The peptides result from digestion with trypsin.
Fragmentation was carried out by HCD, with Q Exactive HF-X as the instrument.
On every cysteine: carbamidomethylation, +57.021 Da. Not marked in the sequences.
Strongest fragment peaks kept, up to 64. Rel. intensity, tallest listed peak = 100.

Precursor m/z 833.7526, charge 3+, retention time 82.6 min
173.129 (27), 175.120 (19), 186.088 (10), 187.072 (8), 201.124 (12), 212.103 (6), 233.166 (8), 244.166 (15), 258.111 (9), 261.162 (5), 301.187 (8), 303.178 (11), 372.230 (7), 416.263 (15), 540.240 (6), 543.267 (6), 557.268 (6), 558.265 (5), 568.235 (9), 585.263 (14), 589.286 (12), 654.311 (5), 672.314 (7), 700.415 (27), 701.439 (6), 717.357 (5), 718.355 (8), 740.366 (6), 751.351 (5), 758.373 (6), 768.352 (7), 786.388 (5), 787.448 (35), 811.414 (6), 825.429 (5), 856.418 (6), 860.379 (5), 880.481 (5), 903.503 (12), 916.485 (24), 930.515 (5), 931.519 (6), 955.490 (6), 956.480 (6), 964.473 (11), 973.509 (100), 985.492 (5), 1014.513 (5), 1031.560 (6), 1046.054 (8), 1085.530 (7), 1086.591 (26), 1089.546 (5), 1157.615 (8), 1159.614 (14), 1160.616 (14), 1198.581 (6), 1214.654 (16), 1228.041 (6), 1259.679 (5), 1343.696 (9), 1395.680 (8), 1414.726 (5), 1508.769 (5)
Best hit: NSNDGVSLAQVAEGALGESGNILQR (0.99)
Molecular formula: C102H171N33O40
Calculated monoisotopic mass: 2498.2361 Da
Explained intensity: 53%
Bonds covered: 12 of 24
Residues whose order the peaks leave open: N1-V11, G20-I22
Matched peaks:
SL-CO internal: 173.129
y1: 175.120
EG internal: 187.072
SL internal: 201.124
AEG internal: 258.111
y2: 303.178
y3: 416.263
y6: 700.415
y7: 787.448
y8: 916.485
y9-H2O: 955.490
y9-NH3: 956.480
y9: 973.509
b11: 1085.530
y10: 1086.591
y11: 1157.615
y12: 1214.654
y13: 1343.696
y14: 1414.726